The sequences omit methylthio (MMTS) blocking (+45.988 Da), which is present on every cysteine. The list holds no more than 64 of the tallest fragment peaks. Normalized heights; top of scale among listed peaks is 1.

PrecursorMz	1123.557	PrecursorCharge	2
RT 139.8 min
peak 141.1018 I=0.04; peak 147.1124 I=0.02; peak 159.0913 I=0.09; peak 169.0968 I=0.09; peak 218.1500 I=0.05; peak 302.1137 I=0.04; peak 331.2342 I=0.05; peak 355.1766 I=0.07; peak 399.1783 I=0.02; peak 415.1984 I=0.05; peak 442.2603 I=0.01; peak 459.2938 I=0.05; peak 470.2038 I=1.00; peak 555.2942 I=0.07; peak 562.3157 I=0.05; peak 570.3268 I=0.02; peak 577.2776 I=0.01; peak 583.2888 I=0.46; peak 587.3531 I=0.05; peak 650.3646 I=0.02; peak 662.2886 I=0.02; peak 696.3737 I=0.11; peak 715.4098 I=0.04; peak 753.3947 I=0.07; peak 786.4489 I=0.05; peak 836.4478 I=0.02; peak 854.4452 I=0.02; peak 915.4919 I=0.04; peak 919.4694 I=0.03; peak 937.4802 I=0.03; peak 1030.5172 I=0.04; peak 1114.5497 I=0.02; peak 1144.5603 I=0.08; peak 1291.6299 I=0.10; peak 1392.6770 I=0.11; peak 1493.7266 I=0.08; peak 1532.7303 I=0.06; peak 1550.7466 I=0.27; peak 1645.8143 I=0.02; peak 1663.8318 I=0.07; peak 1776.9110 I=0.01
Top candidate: (+26)-AAWDLLGTTFNDEAQQQLAK (prob. 90%)
Monoisotopic mass: 2245.1015 Da; Matched intensity: 95%; Bonds covered: 18 of 19; Source protein: GLOBIN domain-containing protein (HPBE_LOCUS21819, A0A183GH14); Precursor neutral mass: 2245.099 Da; Order not shown by the fragments: A1-A2
Annotation:
141.1018,a2
147.1124,y1
159.0913,imm W
169.0968,b2
218.1500,y2
302.1137,int. WD
331.2342,y3
355.1766,b3
415.1984,int. WDL
459.2938,y4
470.2038,b4
555.2942,a5
570.3268,y5-NH3
583.2888,b5
587.3531,y5
696.3737,b6
715.4098,y6
753.3947,b7
786.4489,y7
854.4452,b8
915.4919,y8
937.4802,b9-H2O
1030.5172,y9
1114.5497,prec-H2O 2+
1144.5603,y10
1291.6299,y11
1392.6770,y12
1493.7266,y13
1532.7303,y14-H2O
1550.7466,y14
1645.8143,y15-H2O
1663.8318,y15
1776.9110,y16

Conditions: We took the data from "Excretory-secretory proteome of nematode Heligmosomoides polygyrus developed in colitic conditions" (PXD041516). The sample comes from Heligmosomoides polygyrus bakeri. Experimental condition: material: excretory-secretory products; time: L4 stage (6 days post infection). Cleavage enzyme: trypsin. The data come from LTQ Orbitrap Elite.